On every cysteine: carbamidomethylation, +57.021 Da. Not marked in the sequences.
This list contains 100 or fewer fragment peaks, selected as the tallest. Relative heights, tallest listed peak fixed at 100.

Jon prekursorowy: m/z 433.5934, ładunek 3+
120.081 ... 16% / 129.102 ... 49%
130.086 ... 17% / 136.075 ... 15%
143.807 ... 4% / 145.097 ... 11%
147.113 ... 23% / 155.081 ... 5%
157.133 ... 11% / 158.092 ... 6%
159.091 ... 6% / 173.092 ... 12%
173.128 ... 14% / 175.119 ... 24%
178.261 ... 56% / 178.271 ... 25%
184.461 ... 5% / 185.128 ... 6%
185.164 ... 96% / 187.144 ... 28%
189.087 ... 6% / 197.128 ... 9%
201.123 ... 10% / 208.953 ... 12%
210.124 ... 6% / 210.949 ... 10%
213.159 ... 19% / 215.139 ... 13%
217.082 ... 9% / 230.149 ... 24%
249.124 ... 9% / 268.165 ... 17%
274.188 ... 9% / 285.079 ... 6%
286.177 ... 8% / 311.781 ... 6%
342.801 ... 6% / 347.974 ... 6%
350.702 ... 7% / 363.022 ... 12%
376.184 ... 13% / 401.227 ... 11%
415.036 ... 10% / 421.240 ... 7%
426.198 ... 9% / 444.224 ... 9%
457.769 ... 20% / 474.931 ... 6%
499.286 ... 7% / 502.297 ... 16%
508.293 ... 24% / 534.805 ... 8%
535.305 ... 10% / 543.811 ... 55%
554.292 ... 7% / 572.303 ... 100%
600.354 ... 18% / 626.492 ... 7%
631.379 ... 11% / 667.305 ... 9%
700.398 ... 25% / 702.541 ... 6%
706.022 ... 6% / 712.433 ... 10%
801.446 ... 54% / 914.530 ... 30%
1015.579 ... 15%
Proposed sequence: VLATLTKPVGGDK
Match confidence: 0.99
Chemical formula: C58H103N15O18; Error: -1.7 ppm; Explained intensity: 67%; Bonds covered: 9 of 12; Order not fixed by the main ion series: P8-V9, G10-D12
Annotation:
| m/z | ion |
|---|---|
| 129.102 | y1-H2O |
| 130.086 | y1-NH3 |
| 145.097 | int(AT-CO) |
| 147.113 | y1 |
| 155.081 | int(AT-H2O) |
| 157.133 | int(LA-CO) |
| 173.092 | int(AT) |
| 185.128 | int(LA) |
| 185.164 | a2 |
| 187.144 | int(TL-CO) |
| 197.128 | int(PV) |
| 213.159 | b2 |
| 215.139 | int(TL) |
| 230.149 | int(TK) |
| 268.165 | int(LAT-H2O) |
| 286.177 | int(LAT) |
| 350.702 | y7++ |
| 376.184 | y4 |
| 401.227 | y8++ |
| 426.198 | int(PVGGD) |
| 457.769 | y9++ |
| 499.286 | y10-H2O++ |
| 508.293 | y10++ |
| 534.805 | y11-H2O++ |
| 535.305 | y11-H2O++ 13C |
| 543.811 | y11++ |
| 554.292 | y6-H2O |
| 572.303 | y6 |
| 600.354 | y12++ |
| 700.398 | y7 |
| 801.446 | y8 |
| 914.530 | y9 |
| 1015.579 | y10 |

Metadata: The sample: organism: Papio (baboon). Proteins were proteolysed with trypsin. The mass spectrometer used was Orbitrap Fusion Lumos, with HCD as the fragmentation method.